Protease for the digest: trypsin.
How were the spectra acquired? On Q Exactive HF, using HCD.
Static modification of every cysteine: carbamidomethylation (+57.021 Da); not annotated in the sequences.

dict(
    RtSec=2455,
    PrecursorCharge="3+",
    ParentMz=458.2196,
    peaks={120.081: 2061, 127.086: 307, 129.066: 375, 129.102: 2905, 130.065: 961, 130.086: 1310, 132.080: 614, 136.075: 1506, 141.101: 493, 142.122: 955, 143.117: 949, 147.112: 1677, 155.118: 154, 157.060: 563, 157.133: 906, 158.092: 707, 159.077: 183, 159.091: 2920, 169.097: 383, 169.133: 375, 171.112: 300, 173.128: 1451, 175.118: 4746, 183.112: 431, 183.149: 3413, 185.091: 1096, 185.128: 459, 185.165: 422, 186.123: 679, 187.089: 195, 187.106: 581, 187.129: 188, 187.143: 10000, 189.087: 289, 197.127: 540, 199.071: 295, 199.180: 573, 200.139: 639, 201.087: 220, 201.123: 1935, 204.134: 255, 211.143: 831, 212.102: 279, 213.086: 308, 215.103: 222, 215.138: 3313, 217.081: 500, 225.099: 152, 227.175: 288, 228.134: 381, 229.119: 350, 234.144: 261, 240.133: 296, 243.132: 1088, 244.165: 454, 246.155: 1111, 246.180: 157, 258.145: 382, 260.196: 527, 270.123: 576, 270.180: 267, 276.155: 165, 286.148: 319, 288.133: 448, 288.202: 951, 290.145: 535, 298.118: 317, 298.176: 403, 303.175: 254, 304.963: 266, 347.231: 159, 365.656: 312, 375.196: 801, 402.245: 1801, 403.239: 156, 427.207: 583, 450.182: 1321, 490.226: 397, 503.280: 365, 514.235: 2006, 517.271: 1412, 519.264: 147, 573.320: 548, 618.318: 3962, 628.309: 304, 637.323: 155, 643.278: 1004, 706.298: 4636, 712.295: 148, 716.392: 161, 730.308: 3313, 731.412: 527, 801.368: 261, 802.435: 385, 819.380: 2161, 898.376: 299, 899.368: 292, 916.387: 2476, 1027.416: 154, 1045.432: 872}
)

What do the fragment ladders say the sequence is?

The precursor at m/z 458.2196, charge 3+, has a neutral mass of 1371.637 Da.

Beginning at water plus a proton (19.018), read the y ions from the C-terminus:
y1 175.118: +156.100 = R
y2 290.145: +115.027 = D
y3 427.207: +137.062 = H
y4 514.235: +87.028 = S
y5 643.278: +129.043 = E
y6 730.308: +87.030 = S
y7 916.387: +186.079 = W
y8 1045.432: +129.045 = E
Taking the last y ion from MH+ leaves 327.21 = an open gap

Together the steps give <gap 327.21>EWSESHDR, with each open stretch written as its mass.

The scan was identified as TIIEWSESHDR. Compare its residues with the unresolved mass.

The gap of 327.21 is TII, calculated 327.216.
Peptide mass: 1371.642 Da (calculated).

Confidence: high
Peak assignments: 158.092 y1-NH3, 159.091 immonium W, 175.118 y1, 187.143 a2, 197.127 b2-H2O, 215.138 b2, 290.145 y2, 365.656 y6^2, 427.207 y3, 450.182 y7-NH3^2, 514.235 y4, 643.278 y5, 712.295 y6-H2O, 730.308 y6, 898.376 y7-H2O, 899.368 y7-NH3, 916.387 y7, 1027.416 y8-H2O, 1045.432 y8